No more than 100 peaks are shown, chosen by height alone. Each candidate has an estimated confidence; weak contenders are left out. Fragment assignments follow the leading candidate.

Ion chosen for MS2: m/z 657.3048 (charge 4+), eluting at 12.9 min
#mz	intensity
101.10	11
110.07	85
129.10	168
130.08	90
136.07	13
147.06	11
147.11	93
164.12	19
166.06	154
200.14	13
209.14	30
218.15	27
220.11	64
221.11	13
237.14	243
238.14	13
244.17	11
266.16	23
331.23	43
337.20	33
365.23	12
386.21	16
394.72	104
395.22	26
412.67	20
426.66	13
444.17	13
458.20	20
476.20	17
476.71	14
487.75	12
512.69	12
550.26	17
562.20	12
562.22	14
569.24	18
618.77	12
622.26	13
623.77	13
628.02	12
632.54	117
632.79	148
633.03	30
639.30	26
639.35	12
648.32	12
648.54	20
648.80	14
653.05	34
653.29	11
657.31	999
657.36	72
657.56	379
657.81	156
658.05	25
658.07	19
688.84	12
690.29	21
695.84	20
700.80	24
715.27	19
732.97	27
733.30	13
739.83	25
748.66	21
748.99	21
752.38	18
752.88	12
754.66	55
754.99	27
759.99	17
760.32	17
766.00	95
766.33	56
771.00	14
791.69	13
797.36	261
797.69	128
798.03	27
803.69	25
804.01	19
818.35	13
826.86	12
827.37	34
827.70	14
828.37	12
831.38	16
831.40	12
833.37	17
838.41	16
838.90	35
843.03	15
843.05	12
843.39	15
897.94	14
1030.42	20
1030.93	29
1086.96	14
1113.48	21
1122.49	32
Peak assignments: 110.07 [imm H], 129.10 [y1-H2O], 130.08 [y1-NH3], 147.11 [y1], 200.14 [y2-H2O], 209.14 [a2], 218.15 [y2], 237.14 [b2], 238.14 [b2 iso1], 331.23 [y3], 337.20 [y6^2+], 365.23 [b3], 386.21 [y7-NH3^2+], 394.72 [y7^2+], 395.22 [y7^2+ iso1], 458.20 [int. ADDR], 476.20 [b7^2+], 487.75 [y9^2+], 562.22 [b9^2+], 618.77 [b10^2+], 632.54 [y21^4+], 632.79 [y21^4+ iso1], 639.30 [y11^2+], 653.05 [precursor-NH3^4+], 653.29 [precursor-NH3^4+ iso1], 657.31 [precursor^4+], 657.56 [precursor^4+ iso1], 657.81 [precursor^4+ iso2], 695.84 [y12^2+], 739.83 [b12^2+], 752.38 [y13^2+], 752.88 [y13^2+ iso1], 754.66 [y19^3+], 754.99 [y19^3+ iso1], 766.00 [b19^3+], 766.33 [b19^3+ iso1], 797.36 [y20^3+], 797.69 [y20^3+ iso1], 798.03 [y20^3+ iso2], 803.69 [b20^3+], 818.35 [b13-NH3^2+], 826.86 [b13^2+], 827.37 [b21^3+], 827.70 [b21^3+ iso1], 838.41 [y15^2+], 843.05 [y21^3+], 843.39 [y21^3+ iso1], 897.94 [y16-H2O^2+], 1122.49 [y19-H2O^2+]
Proposed sequence: VHKEC(+57.02)C(+57.02)HGDLLEC(+71.04)ADDRADLAK (confidence 0.75)
Measured neutral mass: 2625.190 Da

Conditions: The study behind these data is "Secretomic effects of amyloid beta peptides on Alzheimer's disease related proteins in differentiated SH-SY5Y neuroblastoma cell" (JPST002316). The sample is from Homo sapiens. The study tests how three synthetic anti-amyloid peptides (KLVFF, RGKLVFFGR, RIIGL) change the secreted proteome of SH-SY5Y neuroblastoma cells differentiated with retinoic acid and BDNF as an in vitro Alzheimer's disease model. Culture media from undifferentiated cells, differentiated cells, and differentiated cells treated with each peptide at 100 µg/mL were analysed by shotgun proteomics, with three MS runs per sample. Proteins were subjected to digestion with trypsin. Dissociation method: HCD.